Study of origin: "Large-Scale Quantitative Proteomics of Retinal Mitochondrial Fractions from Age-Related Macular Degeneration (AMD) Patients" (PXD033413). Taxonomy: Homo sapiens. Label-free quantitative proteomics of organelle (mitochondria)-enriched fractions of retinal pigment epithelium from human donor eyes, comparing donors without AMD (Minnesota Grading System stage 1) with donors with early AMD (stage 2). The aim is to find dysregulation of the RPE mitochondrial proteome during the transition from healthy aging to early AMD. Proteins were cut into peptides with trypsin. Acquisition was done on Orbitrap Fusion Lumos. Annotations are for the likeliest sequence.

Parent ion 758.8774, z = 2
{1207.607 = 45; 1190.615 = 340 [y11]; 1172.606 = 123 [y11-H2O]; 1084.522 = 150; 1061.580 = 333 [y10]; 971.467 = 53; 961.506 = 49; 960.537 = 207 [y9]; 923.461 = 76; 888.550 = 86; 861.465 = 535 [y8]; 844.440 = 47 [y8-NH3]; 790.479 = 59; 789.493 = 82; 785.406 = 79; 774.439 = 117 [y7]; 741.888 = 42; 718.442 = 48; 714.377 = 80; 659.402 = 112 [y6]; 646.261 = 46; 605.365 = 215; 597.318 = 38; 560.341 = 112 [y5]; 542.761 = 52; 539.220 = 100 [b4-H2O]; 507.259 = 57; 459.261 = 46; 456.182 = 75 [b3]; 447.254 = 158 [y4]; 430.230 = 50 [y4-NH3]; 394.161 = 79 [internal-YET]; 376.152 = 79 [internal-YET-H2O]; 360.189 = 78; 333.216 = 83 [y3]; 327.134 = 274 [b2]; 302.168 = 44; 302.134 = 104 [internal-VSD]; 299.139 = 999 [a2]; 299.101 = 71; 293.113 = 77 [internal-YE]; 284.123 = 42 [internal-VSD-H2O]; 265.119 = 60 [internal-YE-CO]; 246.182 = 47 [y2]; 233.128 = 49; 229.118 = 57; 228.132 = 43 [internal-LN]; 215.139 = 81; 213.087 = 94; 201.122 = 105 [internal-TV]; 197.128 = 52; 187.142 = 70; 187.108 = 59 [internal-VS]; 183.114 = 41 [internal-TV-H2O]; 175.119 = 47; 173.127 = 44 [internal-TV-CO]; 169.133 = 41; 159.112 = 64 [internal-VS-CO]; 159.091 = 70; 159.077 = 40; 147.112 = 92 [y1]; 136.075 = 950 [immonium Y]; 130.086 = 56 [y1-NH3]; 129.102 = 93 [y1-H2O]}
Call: YYETVSDVLNSVK - secure, 99%
Modified residues: none
Chemical formula: C68H105N15O24
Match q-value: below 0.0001
Protein match: Conserved oligomeric Golgi complex subunit 2 (COG2, Q14746)
Organism: Homo sapiens
Precursor neutral mass: 1515.740 Da